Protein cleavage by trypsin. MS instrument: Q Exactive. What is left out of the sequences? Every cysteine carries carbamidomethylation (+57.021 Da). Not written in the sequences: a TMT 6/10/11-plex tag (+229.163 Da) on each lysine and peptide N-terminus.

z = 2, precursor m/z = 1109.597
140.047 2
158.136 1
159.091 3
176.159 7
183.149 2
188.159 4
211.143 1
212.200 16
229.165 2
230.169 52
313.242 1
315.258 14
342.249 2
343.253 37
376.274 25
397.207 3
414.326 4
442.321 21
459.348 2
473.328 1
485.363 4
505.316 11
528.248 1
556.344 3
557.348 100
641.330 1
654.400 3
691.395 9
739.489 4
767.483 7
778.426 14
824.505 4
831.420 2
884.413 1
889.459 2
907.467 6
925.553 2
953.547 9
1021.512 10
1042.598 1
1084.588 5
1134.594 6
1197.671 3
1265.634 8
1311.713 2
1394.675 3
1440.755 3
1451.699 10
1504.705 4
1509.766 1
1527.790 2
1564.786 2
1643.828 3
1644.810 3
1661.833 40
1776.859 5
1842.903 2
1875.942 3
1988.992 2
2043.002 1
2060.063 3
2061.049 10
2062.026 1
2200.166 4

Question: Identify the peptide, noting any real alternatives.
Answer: LVDPLGEMLNESWEK
Conf.: very strong
Next best: -

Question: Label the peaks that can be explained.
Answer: 159.091 immonium W; 183.149 PL-CO internal; 211.143 PL internal; 230.169 whole tag; 315.258 a1; 343.253 b1; 376.274 y1; 397.207 PLGE internal; 414.326 a2; 442.321 b2; 505.316 y2; 528.248 PLGEM internal; 557.348 b3; 641.330 PLGEML internal; 654.400 b4; 691.395 y3; 739.489 a5; 767.483 b5; 778.426 y4; 824.505 b6; 831.420 y12^2; 889.459 y5-H2O; 907.467 y5; 925.553 a7; 953.547 b7; 1021.512 y6; 1084.588 b8; 1134.594 y7; 1197.671 b9; 1265.634 y8; 1311.713 b10; 1394.675 y9; 1440.755 b11; 1451.699 y10; 1509.766 b12-H2O; 1527.790 b12; 1564.786 y11; 1643.828 y12-H2O; 1644.810 y12-NH3; 1661.833 y12; 1776.859 y13; 1842.903 b14; 1875.942 y14

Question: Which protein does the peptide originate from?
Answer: Phosphoacetylglucosamine mutase (NEMVEDRAFT_v1g242391, A7S2H7), residues 77 to 91.

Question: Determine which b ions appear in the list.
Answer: b1, b2, b3, b4, b5, b6, b7, b8, b9, b10, b11, b12 and b14.

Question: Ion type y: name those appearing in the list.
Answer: y1, y2, y3, y4, y5, y6, y7, y8, y9, y10, y11, y12, y13 and y14.

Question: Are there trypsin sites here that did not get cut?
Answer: No missed sites.